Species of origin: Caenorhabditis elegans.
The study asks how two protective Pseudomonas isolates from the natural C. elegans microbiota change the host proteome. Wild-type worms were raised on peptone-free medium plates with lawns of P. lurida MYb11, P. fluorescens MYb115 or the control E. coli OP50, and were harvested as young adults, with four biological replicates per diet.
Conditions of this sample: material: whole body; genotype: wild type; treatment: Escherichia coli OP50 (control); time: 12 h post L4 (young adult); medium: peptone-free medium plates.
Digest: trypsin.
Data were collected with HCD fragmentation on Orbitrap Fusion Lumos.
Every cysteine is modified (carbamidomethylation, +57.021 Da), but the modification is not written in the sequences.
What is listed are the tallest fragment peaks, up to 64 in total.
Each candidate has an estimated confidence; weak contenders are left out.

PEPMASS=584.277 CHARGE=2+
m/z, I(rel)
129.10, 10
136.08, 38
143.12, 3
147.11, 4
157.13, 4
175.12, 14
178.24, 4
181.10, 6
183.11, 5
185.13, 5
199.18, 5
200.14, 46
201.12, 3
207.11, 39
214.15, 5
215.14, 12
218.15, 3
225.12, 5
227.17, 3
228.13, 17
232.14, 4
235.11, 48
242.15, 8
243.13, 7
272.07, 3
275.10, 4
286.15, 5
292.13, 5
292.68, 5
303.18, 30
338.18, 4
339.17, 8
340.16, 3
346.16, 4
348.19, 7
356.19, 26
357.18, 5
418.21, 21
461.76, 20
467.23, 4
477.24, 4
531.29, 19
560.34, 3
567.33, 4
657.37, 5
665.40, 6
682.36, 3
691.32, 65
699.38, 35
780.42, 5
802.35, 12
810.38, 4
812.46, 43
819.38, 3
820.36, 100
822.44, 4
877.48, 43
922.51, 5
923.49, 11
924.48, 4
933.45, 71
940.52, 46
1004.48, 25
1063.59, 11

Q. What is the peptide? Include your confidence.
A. YAIECLN(+0.98)AGR
Estimated probability: 99%
Lower-ranked matches: none

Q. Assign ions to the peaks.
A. 175.12 (y1), 232.14 (y2), 303.18 (y3), 418.21 (y4), 531.29 (y5), 691.32 (y6), 346.16 (y6++), 820.36 (y7), 933.45 (y8), 467.23 (y8++), 1004.48 (y9), 235.11 (b2), 348.19 (b3), 477.24 (b4), 286.15 (y3-NH3), 802.35 (y7-H2O), 207.11 (a2), 157.13 (AI-CO internal), 185.13 (AI internal), 215.14 (IE-CO internal), 225.12 (IE-H2O internal), 243.13 (IE internal), 357.18 (LN(+0.98)AG internal), 136.08 (imm Y)

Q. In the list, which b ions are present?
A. b2, b3 and b4.

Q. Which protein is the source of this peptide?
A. Short/branched chain specific acyl-CoA dehydrogenase, mitochondrial (acdh-1, H2KZG6), residues 276 to 285 (not unique: other genes encoding it, 1).